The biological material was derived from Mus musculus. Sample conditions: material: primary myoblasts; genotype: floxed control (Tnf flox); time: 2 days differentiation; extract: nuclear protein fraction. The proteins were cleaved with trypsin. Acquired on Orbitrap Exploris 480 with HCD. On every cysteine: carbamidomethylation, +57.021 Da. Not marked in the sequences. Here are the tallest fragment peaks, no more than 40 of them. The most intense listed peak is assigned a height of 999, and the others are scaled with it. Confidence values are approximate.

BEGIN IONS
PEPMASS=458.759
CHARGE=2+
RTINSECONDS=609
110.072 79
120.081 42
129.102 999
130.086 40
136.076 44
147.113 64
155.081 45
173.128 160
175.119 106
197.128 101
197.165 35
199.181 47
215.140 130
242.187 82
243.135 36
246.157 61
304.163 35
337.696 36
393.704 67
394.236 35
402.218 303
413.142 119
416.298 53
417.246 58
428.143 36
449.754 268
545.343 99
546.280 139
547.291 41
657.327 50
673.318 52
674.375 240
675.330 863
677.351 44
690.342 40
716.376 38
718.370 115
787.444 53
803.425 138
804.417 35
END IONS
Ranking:
1. LKEEIER (90%)
Theoretical neutral mass: 915.5025 Da
Explained intensity: 42%
Cleavages seen: 5 of 6
Residues whose order the peaks leave open: none
Assignments: 175.119 y1; 215.140 EI-28 internal; 242.187 b2; 243.135 EI internal; 304.163 y2; 393.704 y6-17^2; 402.218 y6^2; 417.246 y3; 449.754 precursor-18^2; 657.327 y5-18; 675.330 y5; 803.425 y6